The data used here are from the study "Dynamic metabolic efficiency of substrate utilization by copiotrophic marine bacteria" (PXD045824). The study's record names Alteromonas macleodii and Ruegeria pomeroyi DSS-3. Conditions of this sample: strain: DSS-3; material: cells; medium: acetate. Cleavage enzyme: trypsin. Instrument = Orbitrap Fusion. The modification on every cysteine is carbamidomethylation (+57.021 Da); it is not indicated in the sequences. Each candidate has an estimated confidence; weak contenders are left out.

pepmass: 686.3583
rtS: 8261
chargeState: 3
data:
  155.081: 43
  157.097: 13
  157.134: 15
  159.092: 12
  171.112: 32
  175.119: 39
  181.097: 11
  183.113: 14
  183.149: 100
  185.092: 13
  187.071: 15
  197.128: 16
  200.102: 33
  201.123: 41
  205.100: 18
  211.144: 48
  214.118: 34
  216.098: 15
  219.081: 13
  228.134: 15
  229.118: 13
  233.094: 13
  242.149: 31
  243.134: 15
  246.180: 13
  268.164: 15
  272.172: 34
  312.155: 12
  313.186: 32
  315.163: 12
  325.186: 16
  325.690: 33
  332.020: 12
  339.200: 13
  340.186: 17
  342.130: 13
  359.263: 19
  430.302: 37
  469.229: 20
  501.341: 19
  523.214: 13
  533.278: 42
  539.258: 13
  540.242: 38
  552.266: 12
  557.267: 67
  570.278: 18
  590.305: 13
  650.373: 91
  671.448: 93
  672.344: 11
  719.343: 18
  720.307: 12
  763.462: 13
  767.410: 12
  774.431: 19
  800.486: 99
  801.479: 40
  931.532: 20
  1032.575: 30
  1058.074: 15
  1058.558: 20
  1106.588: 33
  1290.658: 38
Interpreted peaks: 246.180 = y2 +VK, 359.263 = y3 +L, 430.302 = y4 +A, 501.341 = y5 +A, 671.448 = y7 +GL, 800.486 = y8 +E, 931.532 = y9 +M, 1032.575 = y10 +T, 1290.658 = y12 +EE, 214.118 = b2 +VN, 315.163 = b3 +T, 557.267 = b5 +NQ, 767.410 = b7 +PI, 539.258 = b5-H2O, 540.242 = b5-NH3, 242.149 = GLA internal, 313.186 = GLAA internal, 339.200 = QPI internal, 340.186 = PIE internal, 469.229 = PIEE internal, 570.278 = PIEET internal
Candidate sequences: {"VNTNQPIEETMEGLAALVK": "almost certain, 99%"}
Mods: none; Molecular formula: C88H149N23O31S; Theoretical neutral mass: 2056.0511 Da; Precursor error: +1.0 ppm; Matched intensity: 39%; Backbone bonds with an ion: 12 of 18; Species: Ruegeria pomeroyi; Neutral mass: 2056.053 Da; Residues the ladder does not order: V1-N2, N4-Q5, P6-I7, G13-L14, V18-K19